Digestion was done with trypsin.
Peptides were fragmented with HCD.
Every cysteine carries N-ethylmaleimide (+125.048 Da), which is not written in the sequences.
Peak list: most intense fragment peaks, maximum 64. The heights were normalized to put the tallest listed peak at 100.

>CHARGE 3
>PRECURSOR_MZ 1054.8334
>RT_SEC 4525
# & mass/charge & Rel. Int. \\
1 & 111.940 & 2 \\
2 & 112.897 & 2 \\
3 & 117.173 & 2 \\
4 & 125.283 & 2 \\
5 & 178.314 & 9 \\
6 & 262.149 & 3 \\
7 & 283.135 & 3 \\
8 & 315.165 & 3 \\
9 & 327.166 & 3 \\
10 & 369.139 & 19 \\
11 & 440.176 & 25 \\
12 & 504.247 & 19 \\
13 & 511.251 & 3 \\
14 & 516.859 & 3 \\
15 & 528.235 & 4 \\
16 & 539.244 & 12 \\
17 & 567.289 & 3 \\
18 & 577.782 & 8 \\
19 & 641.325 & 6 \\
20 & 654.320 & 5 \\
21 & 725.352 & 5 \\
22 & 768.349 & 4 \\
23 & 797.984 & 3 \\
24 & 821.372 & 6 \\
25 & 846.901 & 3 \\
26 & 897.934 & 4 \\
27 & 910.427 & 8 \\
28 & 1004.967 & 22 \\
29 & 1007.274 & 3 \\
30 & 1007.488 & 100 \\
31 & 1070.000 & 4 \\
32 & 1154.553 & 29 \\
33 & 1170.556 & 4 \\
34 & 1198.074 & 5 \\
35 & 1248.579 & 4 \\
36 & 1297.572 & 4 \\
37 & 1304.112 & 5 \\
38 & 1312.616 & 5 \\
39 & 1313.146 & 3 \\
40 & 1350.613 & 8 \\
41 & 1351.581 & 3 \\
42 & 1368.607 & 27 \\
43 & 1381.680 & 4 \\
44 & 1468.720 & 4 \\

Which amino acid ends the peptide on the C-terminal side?
R, that is, arginine.

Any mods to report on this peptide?
Yes - cyclisation to pyroglutamate on the N-terminus.

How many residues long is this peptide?
30 residues in total.

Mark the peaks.
- 1007.488: y10
- 1154.553: y11
- 1368.607: b13
- 440.176: b4
- 1004.967: b19++
- 369.139: b3
- 504.247: y10++
- 539.244: b5
- 1350.613: b13-H2O
- 910.427: y9
- 577.782: y11++
- 821.372: b8-H2O
- 641.325: internal PTQSNL
- 1304.112: y25-NH3++
- 1312.616: y25++
- 725.352: y7
- 654.320: y6
- 1198.074: y23++
- 897.934: y17++
- 1381.680: y13
- 528.235: internal PTQSN
- 1248.579: y24++
- 1297.572: b12
- 768.349: b7
- 1468.720: y14
- 1070.000: b20-NH3++
- 511.251: a5
- 315.165: internal SNL
- 567.289: y5
- 1351.581: b13-NH3
- 327.166: internal PTQ
- 262.149: y2

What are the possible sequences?
[Gln->pyro-Glu]-QEQAVQTAFSHSAPTQSNLFPGQASSAFSR 99%